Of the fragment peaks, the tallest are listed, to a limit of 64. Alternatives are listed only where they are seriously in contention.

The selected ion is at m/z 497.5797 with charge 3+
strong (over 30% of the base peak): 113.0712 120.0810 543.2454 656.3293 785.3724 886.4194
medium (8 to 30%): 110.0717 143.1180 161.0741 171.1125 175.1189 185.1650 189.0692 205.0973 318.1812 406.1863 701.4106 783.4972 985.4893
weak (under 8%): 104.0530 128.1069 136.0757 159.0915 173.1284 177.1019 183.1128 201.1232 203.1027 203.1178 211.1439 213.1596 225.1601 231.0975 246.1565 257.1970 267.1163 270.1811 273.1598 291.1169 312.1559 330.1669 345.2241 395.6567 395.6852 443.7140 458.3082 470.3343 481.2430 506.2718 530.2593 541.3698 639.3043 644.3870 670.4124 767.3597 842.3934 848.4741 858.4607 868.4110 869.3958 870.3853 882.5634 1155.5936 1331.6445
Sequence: GMFGLVTELHC(+57.02)AR, 0.99
PTMs: carbamidomethylation on C11
Molecular formula: C64H103N19O18S2
Order taken from the database: G1-M2, G4-L5
Annotated peaks:
- 120.0810: immonium F
- 886.4194: y7+
- 543.2454: y4+
- 656.3293: y5+
- 785.3724: y6+
- 985.4893: y8+
- 161.0741: a2+
- 205.0973: internal FG
- 185.1650: internal LV-CO
- 110.0717: immonium H
- 406.1863: y3+
- 318.1812: internal FGL
- 143.1180: internal GL-CO
- 175.1189: y1+
- 171.1125: internal GL
- 189.0692: b2+
- 213.1596: internal LV
- 231.0975: internal TE
- 246.1565: y2+
- 201.1232: internal VT
- 183.1128: internal VT-H2O
- 869.3958: y7-NH3+
- 173.1284: internal VT-CO
- 177.1019: internal FG-CO
- 203.1027: internal TE-CO
- 104.0530: immonium M
- 312.1559: internal VTE-H2O
- 767.3597: y6-H2O+
- 1155.5936: y10+
- 481.2430: internal TELH
- 443.7140: y7++
- 330.1669: internal VTE
- 270.1811: internal GLV
- 639.3043: y5-NH3+
- 868.4110: y7-H2O+

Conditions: Sample origin: Schistosoma mansoni. The sample: material: esophageal fragment; time: adult, 45 days after mouse infection. The digest was prepared with trypsin.